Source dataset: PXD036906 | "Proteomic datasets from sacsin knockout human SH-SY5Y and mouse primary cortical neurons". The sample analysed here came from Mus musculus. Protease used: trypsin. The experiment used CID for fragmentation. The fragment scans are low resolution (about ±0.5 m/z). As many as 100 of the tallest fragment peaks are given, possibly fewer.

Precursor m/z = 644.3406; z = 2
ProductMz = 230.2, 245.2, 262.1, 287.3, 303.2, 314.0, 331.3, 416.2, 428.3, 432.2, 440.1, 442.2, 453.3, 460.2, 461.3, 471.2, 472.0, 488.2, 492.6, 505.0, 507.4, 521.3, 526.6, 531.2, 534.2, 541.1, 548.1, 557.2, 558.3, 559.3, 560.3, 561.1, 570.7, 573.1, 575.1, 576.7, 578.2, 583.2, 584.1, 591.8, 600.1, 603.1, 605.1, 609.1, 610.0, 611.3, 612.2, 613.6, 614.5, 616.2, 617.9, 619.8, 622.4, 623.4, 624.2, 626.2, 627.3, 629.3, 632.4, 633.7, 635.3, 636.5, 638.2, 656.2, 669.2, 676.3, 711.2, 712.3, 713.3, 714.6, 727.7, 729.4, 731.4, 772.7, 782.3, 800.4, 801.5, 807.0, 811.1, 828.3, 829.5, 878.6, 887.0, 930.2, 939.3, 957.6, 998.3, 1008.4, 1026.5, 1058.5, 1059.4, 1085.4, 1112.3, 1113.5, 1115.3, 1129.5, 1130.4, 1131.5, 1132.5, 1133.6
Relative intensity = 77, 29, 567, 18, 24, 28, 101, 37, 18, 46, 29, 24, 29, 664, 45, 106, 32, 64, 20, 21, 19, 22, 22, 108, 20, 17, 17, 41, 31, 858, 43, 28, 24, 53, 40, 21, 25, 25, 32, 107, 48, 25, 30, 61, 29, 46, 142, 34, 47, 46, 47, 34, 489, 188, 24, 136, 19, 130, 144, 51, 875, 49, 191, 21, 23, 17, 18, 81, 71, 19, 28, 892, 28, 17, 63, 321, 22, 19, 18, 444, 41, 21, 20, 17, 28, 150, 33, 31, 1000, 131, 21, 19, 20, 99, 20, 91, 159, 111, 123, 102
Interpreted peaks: 262.1 y2 | 488.2 y4 | 632.4 y6 | 729.4 y7 | 828.3 y8 | 957.6 y9 | 331.3 b1 | 460.2 b2 | 559.3 b3 | 800.4 b6 | 1026.5 b8 | 1113.5 b9 | 245.2 y2-NH3 | 471.2 y4-NH3 | 557.2 y5-H2O | 712.3 y7-NH3 | 442.2 b2-H2O | 638.2 b4-H2O | 1008.4 b8-H2O | 303.2 a1 | 432.2 a2 | 531.2 a3 | 635.3 precursor-H2O^2 | 461.3 b2 isotope | 560.3 b3 isotope | 801.5 b6 isotope
Top hit: [TMT6plex]-TEVPGSPESR
Est. probability: 0.99
Chemical formula: C51[13C]4H91N14[15N]O20
Theoretical neutral mass: 1286.6669 Da
Backbone bonds with an ion: 7 of 9
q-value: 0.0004
Source protein: Alpha-1,6-mannosylglycoprotein 6-beta-N-acetylglucosaminyltransferase B (Mgat5b, Q765H6)
Residues: 59-68
Species: Mus musculus
Observed mass: 1286.667 Da